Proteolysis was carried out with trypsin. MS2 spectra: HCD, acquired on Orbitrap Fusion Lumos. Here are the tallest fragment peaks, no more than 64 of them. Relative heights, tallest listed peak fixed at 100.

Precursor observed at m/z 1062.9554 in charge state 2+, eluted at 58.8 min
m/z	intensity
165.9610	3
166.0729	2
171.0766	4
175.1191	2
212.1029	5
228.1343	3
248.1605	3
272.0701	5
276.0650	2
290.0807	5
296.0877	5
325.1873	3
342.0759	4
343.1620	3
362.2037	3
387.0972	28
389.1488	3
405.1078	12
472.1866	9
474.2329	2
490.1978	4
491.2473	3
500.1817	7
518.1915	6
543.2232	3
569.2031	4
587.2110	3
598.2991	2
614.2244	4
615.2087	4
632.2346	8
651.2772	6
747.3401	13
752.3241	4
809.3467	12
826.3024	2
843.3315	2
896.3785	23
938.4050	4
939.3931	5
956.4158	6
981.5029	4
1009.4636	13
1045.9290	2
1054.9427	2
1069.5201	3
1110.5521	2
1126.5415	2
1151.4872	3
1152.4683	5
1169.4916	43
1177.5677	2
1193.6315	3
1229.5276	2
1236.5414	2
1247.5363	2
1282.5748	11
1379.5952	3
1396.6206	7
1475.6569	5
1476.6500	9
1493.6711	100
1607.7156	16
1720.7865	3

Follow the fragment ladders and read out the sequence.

The precursor sits at m/z 1062.9554 with charge 2+, so the neutral mass is 2123.896 Da.

y fragments, read from the C-terminus, starting with one water and one proton (19.018):
y2 248.1605: +229.1427 = a gap (could be K + T, in either order)
y3 362.2037: +114.0432 = N
y4 491.2473: +129.0436 = E
y5 651.2772: +160.0299 = C(+57.02)
y6 752.3241: +101.0469 = T
y7 809.3467: +57.0226 = G
y8 896.3785: +87.0318 = S
y9 1009.4636: +113.0851 = L/I
y10 1169.4916: +160.0280 = C(+57.02)
y11 1282.5748: +113.0832 = L/I
y12 1396.6206: +114.0458 = N
y13 1493.6711: +97.0505 = P
y14 1607.7156: +114.0445 = N
y15 1720.7865: +113.0709 = L/I
Remaining mass between the last y ion and MH+: 404.12 = an unresolved gap

The b series is read from the N-terminus and starts from a proton (1.007):
b2 290.0807: +289.0734 = a gap (could be C(+57.02) + E, in either order)
b3 405.1078: +115.0271 = D
b4 518.1915: +113.0837 = L/I
b5 632.2346: +114.0431 = N
b7 843.3315: +211.0969 = a gap (could be N + P, in either order)
b8 956.4158: +113.0843 = L/I
b10 1229.5276: +273.1118 = a gap (could be C(+57.02) + L/I, or S + W, in either order)

Putting the steps together: (289.0734 Da)DLNPNLC[Carbamidomethyl]LSGTC[Carbamidomethyl]EN(229.1427 Da). This is not a full sequence. Any L could be I.

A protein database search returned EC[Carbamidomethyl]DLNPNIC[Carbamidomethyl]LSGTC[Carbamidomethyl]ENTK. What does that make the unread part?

289.0734: EC[Carbamidomethyl], 289.073 by calculation
229.1427: TK, 229.143 by calculation
The peptide's calculated mass is 2123.892 Da.

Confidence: almost certain
Fragment assignments: {"212.1029": "int NP", "228.1343": "int LN", "248.1605": "y2", "272.0701": "b2-H2O", "276.0650": "int C[Carbamidomethyl]D", "290.0807": "b2", "325.1873": "int LNP", "343.1620": "int DLN", "362.2037": "y3", "387.0972": "b3-H2O", "389.1488": "int C[Carbamidomethyl]DL", "405.1078": "b3", "490.1978": "a4", "491.2473": "y4", "500.1817": "b4-H2O", "518.1915": "b4", "598.2991": "int PNIC[Carbamidomethyl]L", "614.2244": "b5-H2O", "615.2087": "b5-NH3", "632.2346": "b5", "651.2772": "y5", "747.3401": "y13^2", "752.3241": "y6", "809.3467": "y7", "826.3024": "b7-NH3", "843.3315": "b7", "896.3785": "y8", "938.4050": "b8-H2O", "939.3931": "b8-NH3", "956.4158": "b8", "1009.4636": "y9", "1151.4872": "y10-H2O", "1152.4683": "y10-NH3", "1169.4916": "y10", "1229.5276": "b10", "1282.5748": "y11", "1379.5952": "y12-NH3", "1396.6206": "y12", "1475.6569": "y13-H2O", "1476.6500": "y13-NH3", "1493.6711": "y13", "1607.7156": "y14", "1720.7865": "y15"}